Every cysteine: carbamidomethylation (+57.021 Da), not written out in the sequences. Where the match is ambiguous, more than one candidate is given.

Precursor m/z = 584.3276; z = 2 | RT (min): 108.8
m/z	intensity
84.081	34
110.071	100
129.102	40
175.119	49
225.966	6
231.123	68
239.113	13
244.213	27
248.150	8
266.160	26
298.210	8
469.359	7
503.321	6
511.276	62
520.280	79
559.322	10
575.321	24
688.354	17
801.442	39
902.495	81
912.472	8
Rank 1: KHTIEAVVDR (confidence 99%)
Formula: C50H86N16O16 | Calculated monoisotopic mass: 1166.6408 Da | Cleavages seen: 6 of 9 | Protein: UvrABC system protein A (uvrA, P56474) | Residues: 197-206 | Species: Helicobacter pylori | Measured neutral mass: 1166.641 Da | Residues the ladder does not order: A6-D9
What each peak is: 175.12 y1 +R, 559.32 y5, 688.35 y6 +E, 801.44 y7 +I, 902.50 y8 +T, 520.28 y9²⁺ +H, 266.16 b2 +KH, 511.28 y9-H2O²⁺, 248.15 b2-H2O, 575.32 precursor-H2O²⁺, 239.11 HT internal, 84.08 imm. K-NH3, 110.07 imm. H

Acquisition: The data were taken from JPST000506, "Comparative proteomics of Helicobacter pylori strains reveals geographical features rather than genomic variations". Sample details: organism: Helicobacter pylori. Enzyme used for proteolysis: trypsin.